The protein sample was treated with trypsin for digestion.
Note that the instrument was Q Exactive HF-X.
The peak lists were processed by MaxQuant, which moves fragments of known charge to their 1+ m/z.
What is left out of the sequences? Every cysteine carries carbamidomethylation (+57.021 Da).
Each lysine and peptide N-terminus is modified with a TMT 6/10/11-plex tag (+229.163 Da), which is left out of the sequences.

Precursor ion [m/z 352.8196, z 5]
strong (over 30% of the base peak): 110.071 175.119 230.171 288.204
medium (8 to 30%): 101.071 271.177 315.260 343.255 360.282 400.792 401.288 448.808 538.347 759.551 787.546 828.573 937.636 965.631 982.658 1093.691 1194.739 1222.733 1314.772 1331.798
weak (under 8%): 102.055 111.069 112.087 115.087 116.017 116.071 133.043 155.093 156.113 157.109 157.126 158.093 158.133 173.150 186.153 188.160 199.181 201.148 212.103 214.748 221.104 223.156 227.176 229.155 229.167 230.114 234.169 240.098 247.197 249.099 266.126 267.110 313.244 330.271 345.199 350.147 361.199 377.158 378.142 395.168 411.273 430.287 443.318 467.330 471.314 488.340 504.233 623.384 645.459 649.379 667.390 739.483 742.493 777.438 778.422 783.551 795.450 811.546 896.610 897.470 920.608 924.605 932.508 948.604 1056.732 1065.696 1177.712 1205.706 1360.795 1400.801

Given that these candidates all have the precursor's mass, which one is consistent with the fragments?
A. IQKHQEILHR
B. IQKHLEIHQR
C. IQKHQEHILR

C, i.e. IQKHQEHILR. Matched b and y ion counts: 11 for A, 7 for B and 14 for C.

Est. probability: 99%
What each peak is: immonium Q = 101.071, immonium E = 102.055, immonium H = 110.071, immonium R-NH3 = 112.087, y(1)-H2O = 157.109, y(1)-NH3 = 158.093, y(1) = 175.119, internal-IL-CO = 199.181, y(3) 2+ = 201.148, internal-IL = 227.176, intact tag = 230.171, internal-EH-H2O = 249.099, internal-HQ = 266.126, internal-EH = 267.110, y(2)-NH3 = 271.177, y(2) = 288.204, a(1) = 315.260, b(1) = 343.255, internal-HQE-H2O = 377.158, internal-HQE = 395.168, y(3) = 401.288, a(2) = 443.318, b(2) = 471.314, y(4) = 538.347, internal-QKH = 623.384, y(5)-H2O = 649.379, y(5) = 667.390, y(6)-H2O = 777.438, y(6)-NH3 = 778.422, y(6) = 795.450, b(3)-NH3 = 811.546, b(3) = 828.573, y(7) = 932.508, a(4) = 937.636, b(4)-NH3 = 948.604, b(4) = 965.631, a(5) = 1065.696, b(5) = 1093.691, a(6) = 1194.739, b(6)-NH3 = 1205.706, b(6) = 1222.733, y(9)-NH3 = 1400.801